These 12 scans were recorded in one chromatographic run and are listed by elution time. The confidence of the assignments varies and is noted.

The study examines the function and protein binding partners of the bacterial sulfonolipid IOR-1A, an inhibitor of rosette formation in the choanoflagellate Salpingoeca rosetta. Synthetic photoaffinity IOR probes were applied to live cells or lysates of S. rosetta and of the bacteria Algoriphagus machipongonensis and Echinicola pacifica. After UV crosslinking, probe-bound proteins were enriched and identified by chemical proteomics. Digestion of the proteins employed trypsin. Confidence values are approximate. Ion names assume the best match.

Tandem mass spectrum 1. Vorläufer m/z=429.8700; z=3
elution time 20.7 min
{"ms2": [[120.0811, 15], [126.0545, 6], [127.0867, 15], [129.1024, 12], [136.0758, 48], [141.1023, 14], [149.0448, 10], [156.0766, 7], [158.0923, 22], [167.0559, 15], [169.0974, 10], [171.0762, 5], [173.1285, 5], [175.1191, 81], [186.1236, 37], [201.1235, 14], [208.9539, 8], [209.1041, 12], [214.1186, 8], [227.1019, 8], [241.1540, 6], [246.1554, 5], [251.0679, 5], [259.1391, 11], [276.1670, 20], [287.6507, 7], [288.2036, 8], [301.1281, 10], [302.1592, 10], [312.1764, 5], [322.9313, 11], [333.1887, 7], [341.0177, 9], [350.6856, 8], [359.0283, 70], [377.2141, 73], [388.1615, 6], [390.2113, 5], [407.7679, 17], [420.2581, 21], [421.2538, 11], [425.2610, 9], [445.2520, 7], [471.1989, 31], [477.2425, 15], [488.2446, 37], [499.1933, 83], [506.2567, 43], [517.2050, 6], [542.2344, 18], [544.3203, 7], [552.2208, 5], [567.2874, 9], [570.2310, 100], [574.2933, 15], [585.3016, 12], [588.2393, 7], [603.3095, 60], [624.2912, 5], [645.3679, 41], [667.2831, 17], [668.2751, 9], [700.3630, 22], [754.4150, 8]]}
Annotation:
  175.1191 y1
  276.1670 y2
  377.2141 y3
  506.2567 y4
  603.3095 y5
  302.1592 y5^2+
  700.3630 y6
  350.6856 y6^2+
  517.2050 b4
  588.2393 b5
  158.0923 y1-NH3
  259.1391 y2-NH3
  488.2446 y4-H2O
  585.3016 y5-H2O
  499.1933 b4-H2O
  570.2310 b5-H2O
  667.2831 b6-H2O
  141.1023 int AP-CO
  169.0974 int AP
  209.1041 int HA
  227.1019 int PE
  301.1281 int YH
  388.1615 int SYH
  136.0758 imm(Y)
Peptide call: ESYHAPPETTR
Confidence: 99%
Molecular formula: C55H82N16O20
From protein: PCI domain-containing protein (PTSG_08410, F2UJL6)
Taxon: Salpingoeca rosetta

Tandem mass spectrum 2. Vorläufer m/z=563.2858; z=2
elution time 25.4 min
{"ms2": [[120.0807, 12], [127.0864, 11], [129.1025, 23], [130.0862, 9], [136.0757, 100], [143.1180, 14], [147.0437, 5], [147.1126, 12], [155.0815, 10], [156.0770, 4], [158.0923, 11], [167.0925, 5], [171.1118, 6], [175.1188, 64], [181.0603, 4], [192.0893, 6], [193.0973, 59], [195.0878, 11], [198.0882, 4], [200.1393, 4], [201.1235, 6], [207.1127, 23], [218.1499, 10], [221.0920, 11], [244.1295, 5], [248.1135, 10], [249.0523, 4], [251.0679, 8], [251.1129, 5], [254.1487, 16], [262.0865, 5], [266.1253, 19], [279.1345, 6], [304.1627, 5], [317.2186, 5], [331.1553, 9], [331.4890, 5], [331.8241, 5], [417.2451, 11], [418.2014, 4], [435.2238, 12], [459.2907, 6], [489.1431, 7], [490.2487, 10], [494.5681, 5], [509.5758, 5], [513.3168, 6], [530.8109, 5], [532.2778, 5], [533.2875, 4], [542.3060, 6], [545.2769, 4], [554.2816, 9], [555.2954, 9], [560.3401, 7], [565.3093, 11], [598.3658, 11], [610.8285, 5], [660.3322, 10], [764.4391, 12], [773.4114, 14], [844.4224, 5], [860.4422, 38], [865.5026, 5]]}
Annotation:
  175.1188 y1
  304.1627 y2
  417.2451 y3
  532.2778 y4
  660.3322 y5
  773.4114 y6
  860.4422 y7
  266.1253 b3
  158.0923 y1-NH3
  490.2487 y8-H2O^2+
  248.1135 b3-H2O
  554.2816 p-H2O^2+
Peptide call: AGHSLQDIER
Confidence: 98%
Molecular formula: C46H76N16O17
From protein: OBG-type G domain-containing protein (PTSG_12765, F2UK89)
Taxon: Salpingoeca rosetta

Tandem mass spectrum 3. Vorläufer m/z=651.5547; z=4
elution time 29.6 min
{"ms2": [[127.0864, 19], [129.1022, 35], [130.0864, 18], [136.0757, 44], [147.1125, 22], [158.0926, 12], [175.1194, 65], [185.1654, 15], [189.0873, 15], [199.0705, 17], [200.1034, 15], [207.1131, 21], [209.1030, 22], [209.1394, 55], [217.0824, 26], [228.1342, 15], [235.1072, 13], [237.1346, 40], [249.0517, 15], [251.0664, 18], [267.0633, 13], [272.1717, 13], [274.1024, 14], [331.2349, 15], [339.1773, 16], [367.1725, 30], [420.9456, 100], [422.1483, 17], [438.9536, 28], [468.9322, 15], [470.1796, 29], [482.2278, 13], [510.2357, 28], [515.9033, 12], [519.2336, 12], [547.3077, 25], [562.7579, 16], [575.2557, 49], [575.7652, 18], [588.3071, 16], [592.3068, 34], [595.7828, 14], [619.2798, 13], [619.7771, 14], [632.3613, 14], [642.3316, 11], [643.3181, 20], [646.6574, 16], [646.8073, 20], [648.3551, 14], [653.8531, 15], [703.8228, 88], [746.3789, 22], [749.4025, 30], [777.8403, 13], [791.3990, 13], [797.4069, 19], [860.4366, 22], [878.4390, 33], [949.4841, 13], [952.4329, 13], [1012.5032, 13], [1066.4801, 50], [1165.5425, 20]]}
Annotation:
  147.1125 y1
  331.2349 y3
  547.3077 y5
  648.3551 y6
  749.4025 y7
  878.4390 y8
  949.4841 y9
  1165.5425 y22^2+
  217.0824 b2
  274.1024 b3
  510.2357 b5
  562.7579 b11^2+
  646.8073 b13^2+
  703.8228 b14^2+
  129.1022 y1-H2O
  130.0864 y1-NH3
  860.4366 y8-H2O
  199.0705 b2-H2O
  189.0873 a2
Peptide call: TDGVHAGDNTRPANM(+15.99)TAETTSEAIK
Confidence: 99%
Molecular formula: C104H171N33O43S
From protein: ATP-dependent RNA helicase (PTSG_06987, F2UFD8)
Taxon: Salpingoeca rosetta

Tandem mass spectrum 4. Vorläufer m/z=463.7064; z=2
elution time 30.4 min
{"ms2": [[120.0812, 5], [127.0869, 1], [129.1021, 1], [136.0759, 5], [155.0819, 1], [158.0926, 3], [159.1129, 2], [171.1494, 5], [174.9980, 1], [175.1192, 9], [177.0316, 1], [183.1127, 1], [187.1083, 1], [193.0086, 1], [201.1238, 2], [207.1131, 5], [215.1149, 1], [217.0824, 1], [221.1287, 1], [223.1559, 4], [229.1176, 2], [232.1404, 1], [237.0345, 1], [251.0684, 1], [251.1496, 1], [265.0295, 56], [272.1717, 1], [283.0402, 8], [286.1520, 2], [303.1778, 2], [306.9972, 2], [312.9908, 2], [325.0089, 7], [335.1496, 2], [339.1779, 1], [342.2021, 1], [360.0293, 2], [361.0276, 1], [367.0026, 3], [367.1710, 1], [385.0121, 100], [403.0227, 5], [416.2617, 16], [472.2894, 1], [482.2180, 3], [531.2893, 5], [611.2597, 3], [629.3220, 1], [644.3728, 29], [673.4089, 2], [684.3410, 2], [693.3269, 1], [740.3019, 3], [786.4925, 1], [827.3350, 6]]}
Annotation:
  175.1192 y1
  335.1496 y3
  482.2180 y4
  611.2597 y5
  740.3019 y6
  827.3350 y7
  187.1083 b2
  158.0926 y1-NH3
  159.1129 a2
  120.0812 imm(F)
Peptide call: VSEEFGCR
Confidence: 90%
From protein: RNA helicase (PTSG_02848, F2U3I0)
Taxon: Salpingoeca rosetta

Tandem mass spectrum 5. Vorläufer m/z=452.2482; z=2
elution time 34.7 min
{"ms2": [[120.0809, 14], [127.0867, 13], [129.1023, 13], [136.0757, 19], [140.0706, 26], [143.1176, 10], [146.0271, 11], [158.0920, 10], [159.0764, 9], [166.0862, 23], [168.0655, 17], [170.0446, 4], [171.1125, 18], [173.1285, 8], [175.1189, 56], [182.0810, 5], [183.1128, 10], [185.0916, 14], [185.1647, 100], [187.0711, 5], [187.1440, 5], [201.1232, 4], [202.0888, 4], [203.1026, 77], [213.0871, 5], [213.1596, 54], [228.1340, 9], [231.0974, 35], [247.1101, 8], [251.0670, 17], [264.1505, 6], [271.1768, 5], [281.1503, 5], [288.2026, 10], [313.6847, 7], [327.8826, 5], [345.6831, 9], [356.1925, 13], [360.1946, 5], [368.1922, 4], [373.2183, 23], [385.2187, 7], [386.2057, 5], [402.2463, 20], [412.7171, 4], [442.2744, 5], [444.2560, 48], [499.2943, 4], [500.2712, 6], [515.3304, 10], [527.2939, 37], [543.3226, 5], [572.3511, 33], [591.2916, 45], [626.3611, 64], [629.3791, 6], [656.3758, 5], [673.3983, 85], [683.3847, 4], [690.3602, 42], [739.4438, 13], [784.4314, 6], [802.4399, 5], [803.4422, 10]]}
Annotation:
  175.1189 y1
  288.2026 y2
  402.2463 y3
  515.3304 y4
  572.3511 y5
  673.3983 y6
  802.4399 y7
  231.0974 b2
  158.0920 y1-NH3
  271.1768 y2-NH3
  385.2187 y3-NH3
  656.3758 y6-NH3
  784.4314 y7-H2O
  213.0871 b2-H2O
  203.1026 a2
  386.2057 int TGLN
Peptide call: TETGLNLR
Confidence: 99%
Molecular formula: C37H66N12O14
From protein: Brix domain-containing protein (PTSG_05295, F2UA10)
Taxon: Salpingoeca rosetta

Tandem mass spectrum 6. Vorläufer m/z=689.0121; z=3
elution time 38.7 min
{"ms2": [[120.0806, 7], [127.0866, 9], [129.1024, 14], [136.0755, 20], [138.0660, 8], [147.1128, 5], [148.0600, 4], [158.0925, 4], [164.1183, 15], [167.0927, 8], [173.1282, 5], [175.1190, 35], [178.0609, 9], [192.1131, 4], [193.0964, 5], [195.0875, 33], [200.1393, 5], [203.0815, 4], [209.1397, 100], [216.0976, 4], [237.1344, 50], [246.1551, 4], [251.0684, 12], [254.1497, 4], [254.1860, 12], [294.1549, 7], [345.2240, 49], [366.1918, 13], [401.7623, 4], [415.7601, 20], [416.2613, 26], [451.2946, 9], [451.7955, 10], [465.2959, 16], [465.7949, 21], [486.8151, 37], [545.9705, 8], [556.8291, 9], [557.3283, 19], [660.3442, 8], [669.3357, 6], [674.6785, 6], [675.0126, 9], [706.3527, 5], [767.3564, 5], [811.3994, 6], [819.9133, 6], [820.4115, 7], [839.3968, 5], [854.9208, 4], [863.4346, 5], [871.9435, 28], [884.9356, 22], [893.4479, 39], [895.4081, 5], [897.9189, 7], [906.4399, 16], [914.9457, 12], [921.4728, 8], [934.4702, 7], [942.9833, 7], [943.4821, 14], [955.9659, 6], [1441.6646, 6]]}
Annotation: none
Peptide call: not identified

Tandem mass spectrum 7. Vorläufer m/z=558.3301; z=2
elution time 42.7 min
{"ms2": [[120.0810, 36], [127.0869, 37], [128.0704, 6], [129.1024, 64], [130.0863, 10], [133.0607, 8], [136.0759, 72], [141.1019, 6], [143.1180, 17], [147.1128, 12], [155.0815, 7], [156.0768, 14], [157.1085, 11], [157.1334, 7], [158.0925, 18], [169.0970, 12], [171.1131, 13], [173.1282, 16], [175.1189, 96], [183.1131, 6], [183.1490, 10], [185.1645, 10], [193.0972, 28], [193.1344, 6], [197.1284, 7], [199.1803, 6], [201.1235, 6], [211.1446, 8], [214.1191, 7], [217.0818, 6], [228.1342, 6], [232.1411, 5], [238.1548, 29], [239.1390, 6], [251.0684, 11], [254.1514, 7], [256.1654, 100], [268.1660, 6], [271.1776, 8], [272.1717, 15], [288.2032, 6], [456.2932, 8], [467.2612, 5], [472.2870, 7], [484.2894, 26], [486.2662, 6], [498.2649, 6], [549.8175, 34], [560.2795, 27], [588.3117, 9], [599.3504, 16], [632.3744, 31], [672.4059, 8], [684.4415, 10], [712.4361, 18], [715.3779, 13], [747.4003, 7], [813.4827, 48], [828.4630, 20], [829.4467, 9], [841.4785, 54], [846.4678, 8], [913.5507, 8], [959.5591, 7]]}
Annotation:
  175.1189 y1
  288.2032 y2
  632.3744 y6
  747.4003 y7
  846.4678 y8
  959.5591 y9
  484.2894 b4
  715.3779 b7
  828.4630 b8
  157.1085 y1-H2O
  158.0925 y1-NH3
  271.1776 y2-NH3
  829.4467 y8-NH3
  467.2612 b4-NH3
  456.2932 a4
  549.8175 p-NH3^2+
Peptide call: RLVDGSSLIR
Confidence: 99%
Molecular formula: C47H86N16O15
From protein: Acetyl-CoA carboxylase (PTSG_03035, F2U425)
Taxon: Salpingoeca rosetta

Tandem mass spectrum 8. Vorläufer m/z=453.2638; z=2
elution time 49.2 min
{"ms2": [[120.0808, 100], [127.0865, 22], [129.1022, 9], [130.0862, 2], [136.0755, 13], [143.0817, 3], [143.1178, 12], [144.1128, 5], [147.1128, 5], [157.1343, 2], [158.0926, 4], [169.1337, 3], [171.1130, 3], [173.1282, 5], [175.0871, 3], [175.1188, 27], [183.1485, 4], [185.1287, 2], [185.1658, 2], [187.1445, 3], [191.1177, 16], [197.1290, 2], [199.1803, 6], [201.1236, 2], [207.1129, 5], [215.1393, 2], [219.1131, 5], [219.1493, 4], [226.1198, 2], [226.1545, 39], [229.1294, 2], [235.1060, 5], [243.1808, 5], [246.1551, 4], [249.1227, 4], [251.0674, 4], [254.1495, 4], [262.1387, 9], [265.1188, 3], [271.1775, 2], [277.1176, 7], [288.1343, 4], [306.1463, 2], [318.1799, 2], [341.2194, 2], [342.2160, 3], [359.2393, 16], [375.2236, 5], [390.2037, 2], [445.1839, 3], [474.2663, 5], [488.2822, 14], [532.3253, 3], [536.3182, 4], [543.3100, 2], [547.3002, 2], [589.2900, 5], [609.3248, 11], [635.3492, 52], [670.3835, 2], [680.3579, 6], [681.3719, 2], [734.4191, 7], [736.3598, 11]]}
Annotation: none
Peptide call: no confident match
Some peaks fit a peptide that may have been co-isolated: AVFDDAIR, 2+, precursor 453.74. Ions: b2 171.1130, y1 175.1188, b3 318.1799, y3 359.2393, y4 474.2663, y5 589.2900, y6 736.3598

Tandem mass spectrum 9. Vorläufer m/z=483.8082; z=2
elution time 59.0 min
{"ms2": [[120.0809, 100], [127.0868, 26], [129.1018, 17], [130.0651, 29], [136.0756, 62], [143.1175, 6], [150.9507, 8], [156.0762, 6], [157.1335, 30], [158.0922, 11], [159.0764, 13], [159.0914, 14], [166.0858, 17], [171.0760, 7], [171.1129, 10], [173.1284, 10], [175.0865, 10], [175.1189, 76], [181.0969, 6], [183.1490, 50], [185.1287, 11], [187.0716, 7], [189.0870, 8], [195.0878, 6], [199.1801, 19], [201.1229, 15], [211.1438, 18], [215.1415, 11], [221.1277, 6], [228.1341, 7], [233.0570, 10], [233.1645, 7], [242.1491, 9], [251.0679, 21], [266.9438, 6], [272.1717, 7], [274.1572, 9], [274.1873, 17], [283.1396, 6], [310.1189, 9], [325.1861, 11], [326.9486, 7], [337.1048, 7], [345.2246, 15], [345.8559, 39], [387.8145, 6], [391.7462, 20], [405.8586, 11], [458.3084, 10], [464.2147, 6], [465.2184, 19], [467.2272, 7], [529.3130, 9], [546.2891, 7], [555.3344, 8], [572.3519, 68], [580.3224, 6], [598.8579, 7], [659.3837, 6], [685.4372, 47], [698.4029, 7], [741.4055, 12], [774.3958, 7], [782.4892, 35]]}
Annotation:
  175.1189 y1
  274.1873 y2
  345.2246 y3
  458.3084 y4
  572.3519 y5
  685.4372 y6
  782.4892 y7
  391.7462 y7^2+
  185.1287 b2
  158.0922 y1-NH3
  157.1335 a2
  325.1861 int PLN
Peptide call: LAPLNLAVR
Confidence: 98%
Molecular formula: C44H79N13O11
From protein: RNA helicase (PTSG_01759, F2TYV9)
Taxon: Salpingoeca rosetta

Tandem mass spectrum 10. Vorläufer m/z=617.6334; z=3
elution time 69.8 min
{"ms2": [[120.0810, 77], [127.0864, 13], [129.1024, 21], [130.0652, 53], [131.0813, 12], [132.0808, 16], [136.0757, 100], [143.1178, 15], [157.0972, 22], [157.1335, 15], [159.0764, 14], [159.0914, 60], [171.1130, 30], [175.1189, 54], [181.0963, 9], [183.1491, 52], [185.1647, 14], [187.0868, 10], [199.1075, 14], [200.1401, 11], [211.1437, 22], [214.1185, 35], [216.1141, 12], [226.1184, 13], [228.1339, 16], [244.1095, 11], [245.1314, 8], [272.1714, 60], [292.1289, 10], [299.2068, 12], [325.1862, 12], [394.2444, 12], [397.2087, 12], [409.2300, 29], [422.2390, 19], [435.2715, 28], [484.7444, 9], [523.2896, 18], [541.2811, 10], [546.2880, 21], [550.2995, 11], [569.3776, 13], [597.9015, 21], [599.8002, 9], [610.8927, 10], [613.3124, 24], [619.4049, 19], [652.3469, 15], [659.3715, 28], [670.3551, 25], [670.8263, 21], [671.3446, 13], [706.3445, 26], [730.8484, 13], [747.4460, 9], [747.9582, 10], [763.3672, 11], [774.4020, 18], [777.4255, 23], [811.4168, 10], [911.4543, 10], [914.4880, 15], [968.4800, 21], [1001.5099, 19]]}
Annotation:
  175.1189 y1
  435.2715 y3
  550.2995 y4
  777.4255 y6
  914.4880 y7
  1001.5099 y8
  157.0972 b2
  214.1185 b3
  129.1024 a2
  228.1339 int GGL
  120.0810 imm(F)
Peptide call: VGGLFDNM(+15.99)SHNLDFLR
Confidence: 98%
Molecular formula: C81H123N23O25S
From protein: GDP-L-fucose synthase (PTSG_13178, F2UT72)
Taxon: Salpingoeca rosetta

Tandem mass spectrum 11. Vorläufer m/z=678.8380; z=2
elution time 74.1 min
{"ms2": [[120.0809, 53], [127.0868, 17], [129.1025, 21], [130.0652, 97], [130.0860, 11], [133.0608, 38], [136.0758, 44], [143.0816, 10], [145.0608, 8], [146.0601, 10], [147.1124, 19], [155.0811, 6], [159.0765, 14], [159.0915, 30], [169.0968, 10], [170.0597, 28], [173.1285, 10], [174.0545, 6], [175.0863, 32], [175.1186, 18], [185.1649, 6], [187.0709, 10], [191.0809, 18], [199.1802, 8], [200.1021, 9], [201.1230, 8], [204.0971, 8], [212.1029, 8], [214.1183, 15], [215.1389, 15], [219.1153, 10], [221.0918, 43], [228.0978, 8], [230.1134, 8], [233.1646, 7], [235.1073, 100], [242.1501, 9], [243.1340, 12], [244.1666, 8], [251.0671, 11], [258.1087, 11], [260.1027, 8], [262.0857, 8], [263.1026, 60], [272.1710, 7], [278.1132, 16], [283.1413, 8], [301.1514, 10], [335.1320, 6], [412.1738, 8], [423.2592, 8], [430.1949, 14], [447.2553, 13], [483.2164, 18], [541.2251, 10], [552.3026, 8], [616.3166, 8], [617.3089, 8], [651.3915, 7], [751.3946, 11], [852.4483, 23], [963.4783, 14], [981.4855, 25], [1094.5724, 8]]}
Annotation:
  147.1124 y1
  423.2592 y3
  552.3026 y4
  751.3946 y6
  852.4483 y7
  981.4855 y8
  1094.5724 y9
  263.1026 b2
  129.1025 y1-H2O
  130.0860 y1-NH3
  963.4783 y8-H2O
  235.1073 a2
  283.1413 int TAQ-H2O
  301.1514 int TAQ
  430.1949 int ETAQ
  120.0809 imm(F)
  136.0758 imm(Y)
Peptide call: DFIETAQEYIK
Confidence: 98%
Molecular formula: C62H93N13O21
From protein: 5'-nucleotidase (PTSG_04394, F2U8F5)
Taxon: Salpingoeca rosetta

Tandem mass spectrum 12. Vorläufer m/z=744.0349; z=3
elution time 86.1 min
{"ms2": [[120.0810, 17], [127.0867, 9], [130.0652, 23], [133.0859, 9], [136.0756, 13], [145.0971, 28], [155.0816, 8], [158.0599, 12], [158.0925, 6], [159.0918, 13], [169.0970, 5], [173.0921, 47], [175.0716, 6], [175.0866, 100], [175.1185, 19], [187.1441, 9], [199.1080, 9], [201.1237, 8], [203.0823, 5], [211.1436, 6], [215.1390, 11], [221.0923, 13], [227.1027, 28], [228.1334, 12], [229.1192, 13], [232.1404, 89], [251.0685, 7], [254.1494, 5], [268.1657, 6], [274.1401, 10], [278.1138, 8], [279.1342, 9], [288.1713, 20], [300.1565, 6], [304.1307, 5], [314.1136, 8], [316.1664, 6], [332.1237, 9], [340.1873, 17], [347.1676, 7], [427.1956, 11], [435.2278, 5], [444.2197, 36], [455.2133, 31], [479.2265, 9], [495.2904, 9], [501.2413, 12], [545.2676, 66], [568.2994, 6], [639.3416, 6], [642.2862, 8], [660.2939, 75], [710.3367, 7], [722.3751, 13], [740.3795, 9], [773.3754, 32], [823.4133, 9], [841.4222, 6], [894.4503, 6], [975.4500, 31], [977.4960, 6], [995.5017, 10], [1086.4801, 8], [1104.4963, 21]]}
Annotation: none
Peptide call: no reliable match